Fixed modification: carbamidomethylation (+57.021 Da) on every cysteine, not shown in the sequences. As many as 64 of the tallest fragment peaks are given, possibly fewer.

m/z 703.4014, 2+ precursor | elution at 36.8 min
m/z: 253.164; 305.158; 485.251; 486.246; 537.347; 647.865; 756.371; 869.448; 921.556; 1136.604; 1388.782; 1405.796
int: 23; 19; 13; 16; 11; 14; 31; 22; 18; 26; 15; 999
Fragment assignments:
1405.796: parent
756.371: y6
1136.604: y10
253.164: b2-NH3
869.448: y7
305.158: y2-NH3
921.556: b9
485.251: y3
537.347: b5
Best candidate: IRGPIIAAEYFR - probable
Chemical formula: C66H104N18O16; Precursor error: +0.3 ppm; Share of listed intensity explained: 96%; Backbone bonds with an ion: 4 of 11; Protein: 3-methylmercaptopropionyl-CoA ligase (CCNA_00970, A0A0H3C895); Residues: 398-409; Protein's organism: Caulobacter vibrioides; Observed mass: 1404.788 Da; Order taken from the database: I1-R2, G3-I5, A7-E9, Y10-R12

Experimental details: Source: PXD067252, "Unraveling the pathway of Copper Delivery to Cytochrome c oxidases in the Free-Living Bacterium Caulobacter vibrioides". This sample is of Caulobacter vibrioides NA1000 origin. Recorded for this sample: strain: NA1000; material: whole cells. The protein sample was treated with trypsin for digestion. Recorded on timsTOF Pro.